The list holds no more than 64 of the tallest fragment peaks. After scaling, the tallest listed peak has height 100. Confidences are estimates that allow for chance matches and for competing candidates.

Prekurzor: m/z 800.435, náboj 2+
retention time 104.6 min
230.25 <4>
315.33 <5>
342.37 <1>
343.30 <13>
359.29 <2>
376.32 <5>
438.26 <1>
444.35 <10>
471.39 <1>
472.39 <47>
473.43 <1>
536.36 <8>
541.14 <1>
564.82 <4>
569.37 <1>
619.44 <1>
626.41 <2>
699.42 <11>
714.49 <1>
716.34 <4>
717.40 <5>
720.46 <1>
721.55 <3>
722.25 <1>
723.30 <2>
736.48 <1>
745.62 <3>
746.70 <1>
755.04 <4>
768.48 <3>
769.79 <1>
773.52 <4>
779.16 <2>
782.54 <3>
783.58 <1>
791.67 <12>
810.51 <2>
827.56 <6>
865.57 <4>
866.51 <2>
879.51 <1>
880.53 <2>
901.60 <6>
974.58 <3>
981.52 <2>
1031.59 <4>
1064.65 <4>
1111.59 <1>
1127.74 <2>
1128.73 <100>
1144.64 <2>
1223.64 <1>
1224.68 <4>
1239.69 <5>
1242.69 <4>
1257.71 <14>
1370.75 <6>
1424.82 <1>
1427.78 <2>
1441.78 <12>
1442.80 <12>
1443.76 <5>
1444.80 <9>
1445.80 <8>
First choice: (+229.16)-LEPGFQYC(+57.02)K(+229.16) (confidence 99%)
PTMs: a TMT 6/10/11-plex tag on the N-terminus, carbamidomethylation on C8 and a TMT 6/10/11-plex tag on K9
Molecular formula: C68[13C]8H116N14[15N]2O19S
Matched intensity: 69%
Cleavages seen: 8 of 8
Source protein: Tetratricopeptide repeat protein 21B (TTC21B, Q7Z4L5)
Measured neutral mass: 1598.855 Da
Stretches of unproven order: none
Labelled peaks:
a1: 315.33
b1: 343.30
y1-NH3: 359.29
y1: 376.32
a2: 444.35
b2: 472.39
b2 M+1: 473.43
y2: 536.36
y7++: 564.82
b4: 626.41
y3: 699.42
a5: 745.62
b5: 773.52
prec-H2O++: 791.67
y4: 827.56
b6: 901.60
y5: 974.58
y6: 1031.59
b7: 1064.65
y7: 1128.73
b8: 1224.68
y8-H2O: 1239.69
y8: 1257.71

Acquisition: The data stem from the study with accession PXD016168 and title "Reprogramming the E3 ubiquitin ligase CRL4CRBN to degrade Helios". The sample was prepared from Homo sapiens. Sample conditions: run type: fraction series; strain: Jurkat; material: cells; health: T-cell acute lymphoblastic leukemia cell line; time: 4 hours; tmt channels: vehicle (DMSO) x3, ALV1 1 µM, ALV2 1 µM; fraction: 19. Proteolysis: trypsin. Mass spectrometer Orbitrap Fusion Lumos, fragmentation CID. The fragment scans are low resolution (about ±0.5 m/z).